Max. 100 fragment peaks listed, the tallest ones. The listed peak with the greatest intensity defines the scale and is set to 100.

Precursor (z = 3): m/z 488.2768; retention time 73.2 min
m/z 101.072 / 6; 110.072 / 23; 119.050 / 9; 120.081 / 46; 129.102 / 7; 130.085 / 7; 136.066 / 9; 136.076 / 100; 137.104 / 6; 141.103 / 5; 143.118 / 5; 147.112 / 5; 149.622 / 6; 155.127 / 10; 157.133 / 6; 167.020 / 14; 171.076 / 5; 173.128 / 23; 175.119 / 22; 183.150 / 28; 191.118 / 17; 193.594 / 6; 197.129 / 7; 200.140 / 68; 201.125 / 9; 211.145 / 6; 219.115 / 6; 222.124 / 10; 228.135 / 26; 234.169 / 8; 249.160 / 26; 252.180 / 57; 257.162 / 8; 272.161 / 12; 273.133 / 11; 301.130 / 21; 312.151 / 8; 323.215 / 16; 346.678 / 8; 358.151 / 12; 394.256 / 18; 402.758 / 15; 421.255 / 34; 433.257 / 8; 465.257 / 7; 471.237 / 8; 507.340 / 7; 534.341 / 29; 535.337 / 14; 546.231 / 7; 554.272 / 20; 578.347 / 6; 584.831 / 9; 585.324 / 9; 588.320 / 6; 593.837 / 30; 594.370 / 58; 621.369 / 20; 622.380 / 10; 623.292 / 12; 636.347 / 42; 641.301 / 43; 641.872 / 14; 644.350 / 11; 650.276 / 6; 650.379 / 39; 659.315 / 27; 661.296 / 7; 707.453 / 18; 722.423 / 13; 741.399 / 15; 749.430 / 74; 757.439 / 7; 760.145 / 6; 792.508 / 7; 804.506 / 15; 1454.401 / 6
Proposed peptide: HYGITSPISLAAPK[Label:13C(6)15N(2)] [confident, 99%]
PTMs: a heavy SILAC label on K14; Elemental formula: C61[13C]6H107N15[15N]2O19; Calculated monoisotopic mass: 1461.8071 Da; Matched intensity: 37%; Bonds covered: 11 of 13; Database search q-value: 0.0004; Source protein: Poly(A) polymerase alpha (PAPOLA, P51003); Measured neutral mass: 1461.809 Da; Order not fixed by the main ion series: H1-Y2, T5-S6
Ion assignments:
* 110.07 = Imm-H
* 136.08 = Imm-Y
* 155.13 = y1
* 234.17 = y2-H2O
* 252.18 = y2
* 272.16 = internal GIT
* 273.13 = a2
* 301.13 = b2
* 323.22 = y3
* 358.15 = b3
* 394.26 = y4
* 402.76 = y8(2+)
* 471.24 = b4
* 507.34 = y5
* 554.27 = b5-H2O
* 594.37 = y6
* 641.30 = b6-H2O
* 659.32 = b6
* 707.45 = y7
* 804.51 = y8

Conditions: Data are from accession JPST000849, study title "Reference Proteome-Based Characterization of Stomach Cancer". Derived from Homo sapiens. Sample conditions: strain: SNU-1; material: cells; health: stomach cancer; fraction: fraction 7. enzyme=trypsin. Spectra from Q Exactive, fragmentation method HCD.